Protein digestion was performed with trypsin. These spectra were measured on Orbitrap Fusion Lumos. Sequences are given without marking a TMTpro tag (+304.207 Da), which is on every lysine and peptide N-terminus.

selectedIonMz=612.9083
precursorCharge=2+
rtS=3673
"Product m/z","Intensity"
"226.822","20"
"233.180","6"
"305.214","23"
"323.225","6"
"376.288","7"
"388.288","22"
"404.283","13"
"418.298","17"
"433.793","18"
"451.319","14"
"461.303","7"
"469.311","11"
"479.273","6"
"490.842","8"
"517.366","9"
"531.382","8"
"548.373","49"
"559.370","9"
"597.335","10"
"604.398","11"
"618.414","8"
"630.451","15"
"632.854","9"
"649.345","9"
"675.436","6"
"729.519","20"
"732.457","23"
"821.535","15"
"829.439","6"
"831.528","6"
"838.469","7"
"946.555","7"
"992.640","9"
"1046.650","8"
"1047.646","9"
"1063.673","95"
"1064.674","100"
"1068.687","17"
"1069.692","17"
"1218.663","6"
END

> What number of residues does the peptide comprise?
Residues: 8.

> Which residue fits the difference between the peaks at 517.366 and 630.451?
Peak-to-peak difference 113.085; matches leucine or isoleucine (L/I), residue mass 113.084.

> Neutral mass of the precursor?
The expression (m/z − 1.00728) × 2 evaluates to 1223.802 Da.

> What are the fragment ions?
821.54  y7
404.28  b1
517.37  b2
630.45  b3
729.52  b4
433.79  b5 2+
469.31  b6 2+
479.27  y4-NH3
376.29  a1
604.40  precursor-NH3 2+
305.21  tag ion

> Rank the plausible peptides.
{"VIIVHALR": 0.99}

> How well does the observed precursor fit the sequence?
The expected m/z is 612.9092, making the error -1.5 ppm.

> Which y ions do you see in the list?
y7.

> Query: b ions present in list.
b1, b2, b3, b4, b5 and b6.